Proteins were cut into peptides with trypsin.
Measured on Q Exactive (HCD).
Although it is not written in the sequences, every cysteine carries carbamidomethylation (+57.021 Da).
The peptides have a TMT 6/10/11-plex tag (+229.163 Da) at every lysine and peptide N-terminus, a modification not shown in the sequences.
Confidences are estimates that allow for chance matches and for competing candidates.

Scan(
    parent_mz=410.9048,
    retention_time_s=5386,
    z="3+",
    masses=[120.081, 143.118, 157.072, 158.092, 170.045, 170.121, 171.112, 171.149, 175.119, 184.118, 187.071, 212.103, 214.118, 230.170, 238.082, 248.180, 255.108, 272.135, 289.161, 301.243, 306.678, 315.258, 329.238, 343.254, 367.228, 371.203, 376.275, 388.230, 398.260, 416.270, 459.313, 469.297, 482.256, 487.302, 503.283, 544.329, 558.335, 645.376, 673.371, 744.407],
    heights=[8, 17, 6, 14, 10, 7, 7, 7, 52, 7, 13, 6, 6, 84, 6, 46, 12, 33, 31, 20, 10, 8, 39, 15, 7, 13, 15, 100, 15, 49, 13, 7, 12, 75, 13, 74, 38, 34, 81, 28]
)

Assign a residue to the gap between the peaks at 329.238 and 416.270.
A residue mass of 87.032, that of serine (S), matches the observed gap of 87.032.

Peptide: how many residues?
Residues: 10.

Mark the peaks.
y1 +R = 175.119; y2 +N = 289.161; y3 +V = 388.230; y5 +AV = 558.335; b1 +V = 329.238; b2 +S = 416.270; b3 +A = 487.302; b4 +G = 544.329; b5 +E = 673.371; b6 +A = 744.407; y1-NH3 = 158.092; y2-NH3 = 272.135; y3-NH3 = 371.203; b2-H2O = 398.260; b3-H2O = 469.297; a1 = 301.243; a3 = 459.313; a5 = 645.376; internal AV-CO = 143.118; internal AV = 171.112; internal GE = 187.071; internal VN = 214.118; tag ion = 230.170

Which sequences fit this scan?
VSAGEAVVNR [0.99]